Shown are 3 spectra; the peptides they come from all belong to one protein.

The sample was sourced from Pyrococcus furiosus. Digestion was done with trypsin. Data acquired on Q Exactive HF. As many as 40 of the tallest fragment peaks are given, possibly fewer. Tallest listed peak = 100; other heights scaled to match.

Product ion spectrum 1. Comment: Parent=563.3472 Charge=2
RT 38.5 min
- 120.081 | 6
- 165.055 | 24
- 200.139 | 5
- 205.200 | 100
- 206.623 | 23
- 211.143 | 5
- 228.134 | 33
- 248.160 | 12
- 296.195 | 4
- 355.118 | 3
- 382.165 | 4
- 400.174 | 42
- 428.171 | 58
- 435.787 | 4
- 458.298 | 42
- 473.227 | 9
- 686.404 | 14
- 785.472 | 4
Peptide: INLVEVPLTK (prob. 99%)
Labelled peaks:
- 120.081 | 6 (unknown)
- 165.055 | 24 (unknown)
- 200.139 | 5 (a2)
- 205.200 | 100 (unknown)
- 206.623 | 23 (unknown)
- 211.143 | 5 (unknown)
- 228.134 | 33 (b2)
- 248.160 | 12 (y2)
- 296.195 | 4 (unknown)
- 355.118 | 3 (unknown)
- 382.165 | 4 (unknown)
- 400.174 | 42 (unknown)
- 428.171 | 58 (unknown)
- 435.787 | 4 (unknown)
- 458.298 | 42 (y4)
- 473.227 | 9 (unknown)
- 686.404 | 14 (y6)
- 785.472 | 4 (y7)

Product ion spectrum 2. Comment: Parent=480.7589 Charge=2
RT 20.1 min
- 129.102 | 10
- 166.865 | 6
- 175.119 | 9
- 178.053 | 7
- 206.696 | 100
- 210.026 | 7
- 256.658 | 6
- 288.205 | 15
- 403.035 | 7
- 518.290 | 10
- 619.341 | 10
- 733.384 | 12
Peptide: GGINTTEIR (prob. 99%)
Labelled peaks:
- 129.102 | 10 (unknown)
- 166.865 | 6 (unknown)
- 175.119 | 9 (y1)
- 178.053 | 7 (unknown)
- 206.696 | 100 (unknown)
- 210.026 | 7 (unknown)
- 256.658 | 6 (unknown)
- 288.205 | 15 (y2)
- 403.035 | 7 (unknown)
- 518.290 | 10 (y4)
- 619.341 | 10 (y5)
- 733.384 | 12 (y6)

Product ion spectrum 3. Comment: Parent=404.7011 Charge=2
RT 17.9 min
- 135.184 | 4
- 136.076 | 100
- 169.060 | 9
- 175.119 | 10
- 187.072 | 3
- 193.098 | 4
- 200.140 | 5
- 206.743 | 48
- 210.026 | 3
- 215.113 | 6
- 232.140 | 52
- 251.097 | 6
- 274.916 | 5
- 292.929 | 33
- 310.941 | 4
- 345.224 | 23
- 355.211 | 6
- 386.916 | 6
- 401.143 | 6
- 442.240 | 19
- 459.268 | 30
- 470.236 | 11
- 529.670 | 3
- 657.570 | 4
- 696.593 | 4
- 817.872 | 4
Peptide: EGYNIGR (prob. 99%)
Labelled peaks:
- 135.184 | 4 (unknown)
- 136.076 | 100 (imm(Y))
- 169.060 | 9 (b2-18)
- 175.119 | 10 (y1)
- 187.072 | 3 (b2)
- 193.098 | 4 (unknown)
- 200.140 | 5 (unknown)
- 206.743 | 48 (unknown)
- 210.026 | 3 (unknown)
- 215.113 | 6 (y2-17)
- 232.140 | 52 (y2)
- 251.097 | 6 (unknown)
- 274.916 | 5 (unknown)
- 292.929 | 33 (unknown)
- 310.941 | 4 (unknown)
- 345.224 | 23 (y3)
- 355.211 | 6 (unknown)
- 386.916 | 6 (unknown)
- 401.143 | 6 (unknown)
- 442.240 | 19 (y4-17)
- 459.268 | 30 (y4)
- 470.236 | 11 (unknown)
- 529.670 | 3 (unknown)
- 657.570 | 4 (unknown)
- 696.593 | 4 (unknown)
- 817.872 | 4 (unknown)

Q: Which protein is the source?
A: 2-oxoglutarate synthase subunit KorA (PFDSM3638_03755, A0A5C0XUK6).

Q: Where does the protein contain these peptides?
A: GGINTTEIR (50-58), INLVEVPLTK (110-119), EGYNIGR (174-180).

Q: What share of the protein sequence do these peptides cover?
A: The protein has 570 residues and they cover 26 of them (5%).